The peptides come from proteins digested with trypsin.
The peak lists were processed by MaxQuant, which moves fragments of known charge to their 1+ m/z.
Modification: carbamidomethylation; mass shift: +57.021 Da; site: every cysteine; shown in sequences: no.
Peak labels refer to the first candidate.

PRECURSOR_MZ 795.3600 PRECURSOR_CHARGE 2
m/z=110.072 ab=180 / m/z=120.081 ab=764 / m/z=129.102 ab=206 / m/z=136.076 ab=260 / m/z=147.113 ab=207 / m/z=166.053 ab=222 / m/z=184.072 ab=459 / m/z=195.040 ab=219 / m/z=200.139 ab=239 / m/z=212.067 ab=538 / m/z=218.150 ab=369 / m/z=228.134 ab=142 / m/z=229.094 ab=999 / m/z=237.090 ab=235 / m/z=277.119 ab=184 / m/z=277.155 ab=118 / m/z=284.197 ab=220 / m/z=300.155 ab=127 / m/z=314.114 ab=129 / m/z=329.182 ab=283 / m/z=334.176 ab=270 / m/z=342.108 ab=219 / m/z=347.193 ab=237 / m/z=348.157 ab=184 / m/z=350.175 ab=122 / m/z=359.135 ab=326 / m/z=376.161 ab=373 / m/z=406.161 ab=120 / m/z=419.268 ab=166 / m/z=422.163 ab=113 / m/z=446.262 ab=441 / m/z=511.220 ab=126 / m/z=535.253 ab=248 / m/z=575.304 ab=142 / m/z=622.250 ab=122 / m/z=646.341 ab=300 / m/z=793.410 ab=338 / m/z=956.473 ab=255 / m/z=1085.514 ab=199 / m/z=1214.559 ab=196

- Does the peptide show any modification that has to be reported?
  No modification to report.

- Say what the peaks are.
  {"Imm-F": 120.081, "y1-H2O": 129.102, "Imm-Y": 136.076, "y1": 147.113, "y2-H2O": 200.139, "b2-NH3": 212.067, "y2": 218.150, "b2": 229.094, "internal-FE": 277.119, "internal-AEV": 300.155, "y3-H2O": 329.182, "y3": 347.193, "internal-FAE": 348.157, "b3-NH3": 359.135, "b3": 376.161, "internal-FEE": 406.161, "y4": 446.262, "internal-EYFA": 511.220, "y5": 575.304, "y6": 646.341, "y7": 793.410, "y8": 956.473, "y9": 1085.514, "y10": 1214.559}

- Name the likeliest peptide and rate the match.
  NNFEEYFAEVEAK, confident